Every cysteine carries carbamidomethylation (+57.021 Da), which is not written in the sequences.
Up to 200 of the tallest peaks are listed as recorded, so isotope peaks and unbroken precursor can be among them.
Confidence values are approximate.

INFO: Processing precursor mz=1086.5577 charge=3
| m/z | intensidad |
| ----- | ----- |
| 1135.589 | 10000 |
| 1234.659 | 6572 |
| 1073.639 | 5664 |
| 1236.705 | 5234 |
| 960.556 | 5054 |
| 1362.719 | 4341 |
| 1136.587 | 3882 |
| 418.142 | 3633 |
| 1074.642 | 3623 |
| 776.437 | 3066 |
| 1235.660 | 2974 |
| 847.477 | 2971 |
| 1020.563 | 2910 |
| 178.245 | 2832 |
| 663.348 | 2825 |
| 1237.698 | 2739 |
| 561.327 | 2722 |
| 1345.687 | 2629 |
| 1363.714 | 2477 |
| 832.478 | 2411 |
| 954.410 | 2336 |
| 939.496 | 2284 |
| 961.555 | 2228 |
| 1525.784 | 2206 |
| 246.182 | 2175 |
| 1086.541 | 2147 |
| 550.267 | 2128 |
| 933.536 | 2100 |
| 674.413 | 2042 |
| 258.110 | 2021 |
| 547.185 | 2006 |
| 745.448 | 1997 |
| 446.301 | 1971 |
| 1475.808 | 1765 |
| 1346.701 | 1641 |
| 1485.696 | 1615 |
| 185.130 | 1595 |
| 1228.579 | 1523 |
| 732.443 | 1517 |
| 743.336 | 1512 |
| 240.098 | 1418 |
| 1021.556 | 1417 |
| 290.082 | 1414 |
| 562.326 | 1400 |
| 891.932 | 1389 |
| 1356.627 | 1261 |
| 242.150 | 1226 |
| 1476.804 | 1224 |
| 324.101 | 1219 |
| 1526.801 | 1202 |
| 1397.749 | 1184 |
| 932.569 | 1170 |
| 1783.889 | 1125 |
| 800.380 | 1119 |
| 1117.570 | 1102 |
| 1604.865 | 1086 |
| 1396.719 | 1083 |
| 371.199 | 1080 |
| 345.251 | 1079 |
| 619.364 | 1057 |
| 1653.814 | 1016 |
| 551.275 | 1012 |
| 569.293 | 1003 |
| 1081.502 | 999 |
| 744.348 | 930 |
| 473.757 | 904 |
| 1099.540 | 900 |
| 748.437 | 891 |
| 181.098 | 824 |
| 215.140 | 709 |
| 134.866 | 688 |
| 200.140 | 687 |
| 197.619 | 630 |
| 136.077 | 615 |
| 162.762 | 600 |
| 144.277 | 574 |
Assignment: LAIPSHIDLLYCEQEIQVDSTSAIDTVVK (99%)
Molecular formula: C143H233N35O49S | Monoisotopic mass: 3256.6537 Da | Error: -0.7 ppm | Explained intensity: 73% | Backbone bonds with an ion: 21 of 28 | Protein match: ABC transporter domain-containing protein (abcf-1, Q19554) | Protein positions: 130-158 | Measured neutral mass: 3256.651 Da | Order not shown by the fragments: L1-A2, I3-H6, C12-E13, Q14-E15, V28-K29
Annotation:
| m/z | ion |
|---|---|
| 136.077 | immonium Y |
| 185.130 | b2 |
| 215.140 | y4-17^2 |
| 240.098 | int EQ-18 |
| 242.150 | int IQ |
| 246.182 | y2 |
| 258.110 | int EQ |
| 290.082 | int CE |
| 324.101 | int YC |
| 345.251 | y3 |
| 418.142 | int CEQ |
| 446.301 | y4 |
| 547.185 | int CEQE |
| 550.267 | int PSHID |
| 551.275 | int PSHID iso1 |
| 561.327 | y5 |
| 562.326 | y5 iso1 |
| 619.364 | b6 |
| 663.348 | int PSHIDL |
| 674.413 | y6 |
| 732.443 | b7 |
| 745.448 | y7 |
| 832.478 | y8 |
| 847.477 | b8 |
| 933.536 | y9 |
| 960.556 | b9 |
| 961.555 | b9 iso1 |
| 1020.563 | y10 |
| 1073.639 | b10 |
| 1074.642 | b10 iso1 |
| 1117.570 | y11-18 |
| 1135.589 | y11 |
| 1136.587 | y11 iso1 |
| 1234.659 | y12 |
| 1235.660 | y12 iso1 |
| 1236.705 | b11 |
| 1237.698 | b11 iso1 |
| 1345.687 | y13-17 |
| 1346.701 | y13-17 iso1 |
| 1362.719 | y13 |
| 1363.714 | y13 iso1 |
| 1475.808 | y14 |
| 1476.804 | y14 iso1 |
| 1525.784 | b13 |

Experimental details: Taxonomy: Caenorhabditis elegans. Sample details: material: whole body; genotype: wild type; treatment: Pseudomonas lurida MYb11; time: 12 h post L4 (young adult); medium: peptone-free medium plates. The protease here was trypsin. Note that the data were acquired on Orbitrap Fusion Lumos with HCD fragmentation.